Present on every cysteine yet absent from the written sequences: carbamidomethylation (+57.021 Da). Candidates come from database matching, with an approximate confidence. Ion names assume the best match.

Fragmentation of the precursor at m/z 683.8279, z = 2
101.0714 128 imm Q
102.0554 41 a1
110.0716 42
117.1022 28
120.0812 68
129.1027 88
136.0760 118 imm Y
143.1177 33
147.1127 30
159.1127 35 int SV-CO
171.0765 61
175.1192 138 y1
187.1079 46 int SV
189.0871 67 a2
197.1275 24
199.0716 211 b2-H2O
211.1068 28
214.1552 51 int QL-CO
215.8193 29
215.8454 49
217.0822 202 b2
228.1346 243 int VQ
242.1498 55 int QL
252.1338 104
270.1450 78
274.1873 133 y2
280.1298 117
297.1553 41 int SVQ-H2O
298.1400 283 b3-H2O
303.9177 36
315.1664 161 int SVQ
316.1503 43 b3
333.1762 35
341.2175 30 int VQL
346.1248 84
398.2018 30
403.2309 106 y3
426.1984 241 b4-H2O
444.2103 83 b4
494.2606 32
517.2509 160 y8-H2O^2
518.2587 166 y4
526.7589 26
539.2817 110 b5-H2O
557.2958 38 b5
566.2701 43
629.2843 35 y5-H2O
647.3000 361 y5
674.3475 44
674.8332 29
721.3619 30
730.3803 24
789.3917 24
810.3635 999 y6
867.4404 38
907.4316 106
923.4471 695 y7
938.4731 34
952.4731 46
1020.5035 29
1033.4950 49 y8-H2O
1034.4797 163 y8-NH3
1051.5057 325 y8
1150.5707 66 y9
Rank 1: ESVQLYEDEVR [99%]
Calculated monoisotopic mass: 1365.6412 Da | Share of listed intensity explained: 79% | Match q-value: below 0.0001 | Protein match: Synemin (Synm, Q70IV5) | Residues: 197-207 | Neutral mass: 1365.641 Da

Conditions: organism=Mus musculus. Sample details: genotype: wild type; health: healthy. Digestion: trypsin. Instrument and fragmentation method: Q Exactive HF-X, HCD.